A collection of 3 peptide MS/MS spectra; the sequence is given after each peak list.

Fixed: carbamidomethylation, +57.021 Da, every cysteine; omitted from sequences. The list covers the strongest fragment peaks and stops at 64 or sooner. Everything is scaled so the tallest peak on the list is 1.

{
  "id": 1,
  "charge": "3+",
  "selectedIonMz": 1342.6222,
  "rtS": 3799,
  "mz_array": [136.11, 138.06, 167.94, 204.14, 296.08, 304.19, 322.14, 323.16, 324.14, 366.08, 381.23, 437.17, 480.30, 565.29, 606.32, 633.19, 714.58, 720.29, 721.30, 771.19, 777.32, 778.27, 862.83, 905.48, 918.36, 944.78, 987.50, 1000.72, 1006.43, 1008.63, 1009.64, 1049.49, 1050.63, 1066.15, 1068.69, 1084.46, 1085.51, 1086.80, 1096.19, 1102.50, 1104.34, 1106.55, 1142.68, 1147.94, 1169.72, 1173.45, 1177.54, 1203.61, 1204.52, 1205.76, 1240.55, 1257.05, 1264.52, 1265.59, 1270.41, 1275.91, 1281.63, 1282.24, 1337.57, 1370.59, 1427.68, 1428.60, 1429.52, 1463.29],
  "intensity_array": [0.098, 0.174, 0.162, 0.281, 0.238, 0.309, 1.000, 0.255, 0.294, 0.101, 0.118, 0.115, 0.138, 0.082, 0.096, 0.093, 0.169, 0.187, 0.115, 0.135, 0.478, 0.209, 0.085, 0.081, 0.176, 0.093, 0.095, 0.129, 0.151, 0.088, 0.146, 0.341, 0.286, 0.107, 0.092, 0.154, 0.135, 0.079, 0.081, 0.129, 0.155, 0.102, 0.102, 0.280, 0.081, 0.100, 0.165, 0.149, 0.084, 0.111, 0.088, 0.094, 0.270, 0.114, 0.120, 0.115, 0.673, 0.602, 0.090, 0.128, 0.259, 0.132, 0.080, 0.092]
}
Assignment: SPHWGSTYSVSVVETDYDQYALLYSQGSKGPGEDFR
ID confidence: high, 90%
Interpreted peaks: 136.11: imm. Y | 304.19: y2-H2O | 322.14: y2 or b3 | 437.17: y3 | 565.29: b5 | 720.29: y6 | 721.30: y6 13C | 777.32: y7 | 778.27: y7 13C | 905.48: y8 | 1006.43: b18²⁺ | 1008.63: y18²⁺ or y27³⁺ | 1049.49: y10 | 1050.63: y10 13C | 1066.15: y19²⁺ | 1084.46: b10-H2O | 1085.51: b10-H2O 13C | 1102.50: b10 | 1142.68: b20-H2O²⁺ | 1177.54: y11 | 1264.52: y12 | 1265.59: y12 13C | 1281.63: y34³⁺ | 1427.68: y13 | 1428.60: y13 13C

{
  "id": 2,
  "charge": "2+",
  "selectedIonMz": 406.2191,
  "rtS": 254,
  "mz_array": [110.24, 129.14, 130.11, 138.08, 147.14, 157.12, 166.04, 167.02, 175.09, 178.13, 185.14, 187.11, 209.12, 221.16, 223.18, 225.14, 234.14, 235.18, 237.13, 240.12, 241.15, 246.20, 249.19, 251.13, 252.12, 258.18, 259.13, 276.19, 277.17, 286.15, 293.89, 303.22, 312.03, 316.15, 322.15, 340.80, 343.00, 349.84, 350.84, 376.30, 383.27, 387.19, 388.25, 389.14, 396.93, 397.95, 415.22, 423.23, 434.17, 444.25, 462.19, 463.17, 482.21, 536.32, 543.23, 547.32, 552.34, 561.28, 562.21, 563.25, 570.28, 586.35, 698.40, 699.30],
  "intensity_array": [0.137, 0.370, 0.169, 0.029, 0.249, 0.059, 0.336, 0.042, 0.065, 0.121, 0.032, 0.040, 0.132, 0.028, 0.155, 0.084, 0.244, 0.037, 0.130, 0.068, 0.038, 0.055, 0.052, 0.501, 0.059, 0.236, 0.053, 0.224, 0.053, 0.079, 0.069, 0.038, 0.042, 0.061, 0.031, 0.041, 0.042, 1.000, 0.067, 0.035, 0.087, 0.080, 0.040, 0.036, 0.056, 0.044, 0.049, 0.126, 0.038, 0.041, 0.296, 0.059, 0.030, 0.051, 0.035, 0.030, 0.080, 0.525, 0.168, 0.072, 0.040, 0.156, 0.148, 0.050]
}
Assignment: IHVGEEK
ID confidence: very high, 99%
Interpreted peaks: 129.14: y1-H2O | 147.14: y1 | 223.18: a2 | 234.14: b2-NH3 | 251.13: b2 | 258.18: y2-H2O | 276.19: y2 | 322.15: a3 | 349.84: y6²⁺ | 387.19: y3-H2O | 444.25: y4-H2O | 462.19: y4 | 463.17: y4 13C | 536.32: b5 | 543.23: y5-H2O | 561.28: y5 | 562.21: y5 13C | 698.40: y6 | 699.30: y6 13C

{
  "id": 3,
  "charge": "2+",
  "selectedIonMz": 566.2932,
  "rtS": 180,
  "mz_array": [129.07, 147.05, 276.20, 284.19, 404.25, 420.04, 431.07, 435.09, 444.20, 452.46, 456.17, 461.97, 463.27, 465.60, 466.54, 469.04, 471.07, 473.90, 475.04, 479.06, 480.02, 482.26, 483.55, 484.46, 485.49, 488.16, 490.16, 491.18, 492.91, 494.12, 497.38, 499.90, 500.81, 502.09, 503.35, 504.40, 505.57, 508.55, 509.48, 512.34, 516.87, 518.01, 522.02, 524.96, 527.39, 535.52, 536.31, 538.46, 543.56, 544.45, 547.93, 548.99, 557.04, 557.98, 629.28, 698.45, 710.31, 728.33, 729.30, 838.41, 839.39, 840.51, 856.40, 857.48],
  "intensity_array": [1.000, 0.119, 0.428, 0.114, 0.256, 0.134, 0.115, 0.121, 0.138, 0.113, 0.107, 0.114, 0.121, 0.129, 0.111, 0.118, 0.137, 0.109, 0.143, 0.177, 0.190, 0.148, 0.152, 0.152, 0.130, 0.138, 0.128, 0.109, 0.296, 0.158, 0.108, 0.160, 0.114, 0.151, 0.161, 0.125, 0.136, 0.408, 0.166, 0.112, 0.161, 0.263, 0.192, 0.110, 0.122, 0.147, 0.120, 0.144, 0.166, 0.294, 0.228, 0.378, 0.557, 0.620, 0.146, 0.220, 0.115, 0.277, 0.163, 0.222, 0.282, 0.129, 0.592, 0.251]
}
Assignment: FKQVEESHK
ID confidence: very high, 99%
Interpreted peaks: 129.07: y1-H2O | 147.05: y1 | 276.20: b2 | 284.19: y2 | 404.25: b3 | 482.26: y4-H2O | 492.91: y8²⁺ | 503.35: b4 | 557.04: p-H2O²⁺ | 629.28: y5 | 728.33: y6 | 729.30: y6 13C | 838.41: y7-H2O | 839.39: y7-NH3 | 840.51: y7-NH3 13C | 856.40: y7 | 857.48: y7 13C

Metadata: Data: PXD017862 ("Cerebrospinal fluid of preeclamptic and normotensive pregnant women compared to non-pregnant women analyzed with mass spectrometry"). The origin of the sample is Homo sapiens. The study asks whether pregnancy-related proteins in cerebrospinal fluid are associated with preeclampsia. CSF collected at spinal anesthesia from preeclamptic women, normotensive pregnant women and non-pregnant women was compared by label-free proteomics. Recorded for this sample: material: cerebrospinal fluid. The peptides result from digestion with trypsin. Instrument: Orbitrap Fusion Lumos, HCD. The fragment scans are low resolution (about ±0.5 m/z).